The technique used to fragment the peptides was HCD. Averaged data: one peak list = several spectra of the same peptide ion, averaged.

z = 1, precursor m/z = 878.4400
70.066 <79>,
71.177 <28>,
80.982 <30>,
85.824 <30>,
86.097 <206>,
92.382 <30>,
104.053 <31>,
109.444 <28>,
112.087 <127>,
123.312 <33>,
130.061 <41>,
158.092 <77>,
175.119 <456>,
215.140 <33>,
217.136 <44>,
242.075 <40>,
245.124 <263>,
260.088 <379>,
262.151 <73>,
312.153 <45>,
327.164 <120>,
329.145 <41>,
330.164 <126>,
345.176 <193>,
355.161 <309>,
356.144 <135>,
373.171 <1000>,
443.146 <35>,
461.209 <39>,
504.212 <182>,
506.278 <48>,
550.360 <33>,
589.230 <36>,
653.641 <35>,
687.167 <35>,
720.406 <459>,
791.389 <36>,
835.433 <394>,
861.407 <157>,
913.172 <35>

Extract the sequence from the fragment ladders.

Precursor (1+) at m/z 878.4400: neutral mass 877.433 Da.

y series, C-terminal residue first, counted from water plus a proton (19.018):
y1 175.119: +156.101 = R
y2 262.151: +87.032 = S
y4 506.278: +244.127 = a gap consistent with F + P, or L/I + M
y6 720.406: +214.128 = a gap consistent with L/I + T
Between the last y ion and the whole peptide (MH+): 158.03 = D with the terminal +43.01

b series, read from the N-terminus, starting from a proton (1.007):
b2 260.088: +259.081 = a gap consistent with M + Q
b3 373.171: +113.083 = L/I
b4 504.212: +131.041 = M
Delta mass, final b ion to full peptide (MH+ minus water): 356.22 = a gap, not read here

The complement of y 720.406 lies 101.05 from b 260.088: T
The complement of y 262.151 lies 113.08 from b 504.212: L/I

Answer: the peptide is [+43.0058]-DTLMISR, with calculated mass 877.433 Da. Caveat: nothing in these steps tells L from I.

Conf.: confident, 99%
Peak assignments: immonium L/I 86.097, immonium M 104.053, immonium R-NH3 112.087, y1 175.119, int TL 215.140, b2 260.088, y2 262.151, a3 345.176, b3 373.171, b4 504.212, y4 506.278, y6 720.406, precursor-NH3 861.407